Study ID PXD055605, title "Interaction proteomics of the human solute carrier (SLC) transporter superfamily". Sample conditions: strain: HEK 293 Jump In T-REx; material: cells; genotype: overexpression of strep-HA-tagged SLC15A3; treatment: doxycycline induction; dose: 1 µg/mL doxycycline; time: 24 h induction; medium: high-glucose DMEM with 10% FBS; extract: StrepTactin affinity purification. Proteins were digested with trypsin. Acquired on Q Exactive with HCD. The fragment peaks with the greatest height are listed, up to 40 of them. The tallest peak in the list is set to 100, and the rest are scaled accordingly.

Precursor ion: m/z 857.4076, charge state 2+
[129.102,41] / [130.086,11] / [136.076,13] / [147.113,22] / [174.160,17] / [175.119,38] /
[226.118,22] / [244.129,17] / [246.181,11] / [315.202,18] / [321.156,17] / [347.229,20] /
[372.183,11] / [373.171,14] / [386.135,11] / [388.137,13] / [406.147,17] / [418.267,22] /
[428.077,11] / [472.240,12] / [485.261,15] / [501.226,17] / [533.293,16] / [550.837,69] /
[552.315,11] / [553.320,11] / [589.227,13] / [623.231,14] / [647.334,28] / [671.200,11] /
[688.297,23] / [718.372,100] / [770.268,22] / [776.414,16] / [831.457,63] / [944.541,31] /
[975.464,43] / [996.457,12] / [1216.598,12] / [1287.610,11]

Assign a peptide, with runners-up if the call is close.
VSGVEC(+47.98)M(+15.99)IIANDATVK (0.90)

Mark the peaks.
718.372 = y7+, 831.457 = y8+, 129.102 = y1-H2O+, 944.541 = y9+, 647.334 = y6+, 226.118 = b3-H2O+, 147.113 = y1+, 418.267 = y4+, 770.268 = b7+, 347.229 = y3+, 244.129 = b3+, 533.293 = y5+, 373.171 = int(SGVE), 623.231 = b6+, 472.240 = b5+, 130.086 = y1-NH3+, 246.181 = y2+, 428.077 = int(EC(+47.98)M(+15.99))

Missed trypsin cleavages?
Missed sites: 0.

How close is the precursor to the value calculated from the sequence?
Calculated m/z 857.4053 implies an error of +2.7 ppm.

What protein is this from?
Methylcrotonoyl-CoA carboxylase beta chain, mitochondrial (MCCC2, Q9HCC0), residues 126 to 141.